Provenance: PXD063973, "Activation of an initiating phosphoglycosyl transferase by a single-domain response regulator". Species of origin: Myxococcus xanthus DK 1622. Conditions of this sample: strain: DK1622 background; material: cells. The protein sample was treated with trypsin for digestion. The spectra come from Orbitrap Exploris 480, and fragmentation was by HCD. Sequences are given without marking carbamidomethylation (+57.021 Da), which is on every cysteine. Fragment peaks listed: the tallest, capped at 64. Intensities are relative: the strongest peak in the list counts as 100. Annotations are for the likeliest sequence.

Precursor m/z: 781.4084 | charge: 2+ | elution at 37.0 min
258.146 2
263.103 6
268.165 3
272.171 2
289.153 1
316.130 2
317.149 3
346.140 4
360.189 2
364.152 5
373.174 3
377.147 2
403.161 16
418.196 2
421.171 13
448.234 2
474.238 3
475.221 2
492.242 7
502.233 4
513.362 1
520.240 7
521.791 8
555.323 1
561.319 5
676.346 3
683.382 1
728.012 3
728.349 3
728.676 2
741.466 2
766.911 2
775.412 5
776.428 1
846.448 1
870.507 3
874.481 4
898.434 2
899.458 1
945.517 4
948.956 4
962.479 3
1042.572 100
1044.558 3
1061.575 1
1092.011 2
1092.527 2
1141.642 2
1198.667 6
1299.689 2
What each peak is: [(448.234, "y4+"), (561.319, "y5+"), (676.346, "y6+"), (775.412, "y7+"), (874.481, "y8+"), (945.517, "y9+"), (1042.572, "y10+"), (521.791, "y10++"), (1141.642, "y11+"), (1198.667, "y12+"), (263.103, "b2+"), (364.152, "b3+"), (421.171, "b4+"), (520.240, "b5+"), (346.140, "b3-H2O+"), (403.161, "b4-H2O+"), (502.233, "b5-H2O+"), (492.242, "a5+"), (258.146, "int(TGV)"), (268.165, "int(VPA)")]
Peptide matches:
1. DFTGVPAVVDLAAMR [secure, 99%]
Elemental formula: C69H112N18O21S
Monoisotopic mass: 1560.7970 Da
Intensity explained: 77%
Cleavages seen: 10 of 14
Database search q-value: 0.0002
Taxon: Myxococcus xanthus
Observed mass: 1560.802 Da